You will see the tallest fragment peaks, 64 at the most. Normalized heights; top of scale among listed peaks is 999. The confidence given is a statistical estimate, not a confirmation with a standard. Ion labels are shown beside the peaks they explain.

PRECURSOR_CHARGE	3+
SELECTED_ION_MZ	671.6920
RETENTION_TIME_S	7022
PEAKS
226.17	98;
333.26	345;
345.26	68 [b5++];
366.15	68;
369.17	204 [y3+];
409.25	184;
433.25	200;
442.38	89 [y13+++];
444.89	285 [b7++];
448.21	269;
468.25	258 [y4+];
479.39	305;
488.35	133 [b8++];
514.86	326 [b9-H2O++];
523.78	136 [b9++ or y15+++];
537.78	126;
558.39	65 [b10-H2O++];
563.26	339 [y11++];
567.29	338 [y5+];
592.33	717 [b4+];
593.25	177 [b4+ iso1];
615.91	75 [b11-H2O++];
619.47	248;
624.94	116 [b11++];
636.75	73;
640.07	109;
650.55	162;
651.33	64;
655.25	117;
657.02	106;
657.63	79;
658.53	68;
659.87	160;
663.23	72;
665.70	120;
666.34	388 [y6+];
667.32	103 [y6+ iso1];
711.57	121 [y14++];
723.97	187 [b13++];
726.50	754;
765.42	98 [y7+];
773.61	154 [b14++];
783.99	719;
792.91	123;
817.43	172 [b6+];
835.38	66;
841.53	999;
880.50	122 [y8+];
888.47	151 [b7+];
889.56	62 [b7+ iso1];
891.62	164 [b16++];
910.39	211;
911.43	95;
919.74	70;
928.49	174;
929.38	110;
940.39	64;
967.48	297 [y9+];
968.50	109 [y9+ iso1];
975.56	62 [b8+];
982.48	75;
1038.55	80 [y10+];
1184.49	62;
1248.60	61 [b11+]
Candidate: (tmt)-SAGFPQASASDVVVVHGR (prob. 99%)
Modified residues: a TMT 6/10/11-plex tag on the N-terminus; Molecular formula: C85[13C]4H142N25[15N]O27; Calculated monoisotopic mass: 2012.0642 Da; Precursor mass error: -5.0 ppm; Intensity explained: 47%; Backbone bonds with an ion: 13 of 17; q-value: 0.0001; Peptide ends: one end was not made by the enzyme

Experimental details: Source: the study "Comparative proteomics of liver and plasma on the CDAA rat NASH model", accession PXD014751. The sample under study is from Rattus norvegicus. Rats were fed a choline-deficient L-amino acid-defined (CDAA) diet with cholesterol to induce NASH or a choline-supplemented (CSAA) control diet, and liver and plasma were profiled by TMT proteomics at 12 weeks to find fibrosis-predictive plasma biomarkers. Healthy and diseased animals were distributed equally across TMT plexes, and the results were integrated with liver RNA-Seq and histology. Sample conditions: strain: Han Wistar (RjHan:WI); time: 12 weeks on diet; diet: CDAA and CSAA animals mixed in one TMT plex. Protein cleavage by trypsin. The fragmentation method was CID, and the measurements were made on Orbitrap Fusion Lumos. Low-resolution MS/MS; allow 0.5 m/z on fragment masses.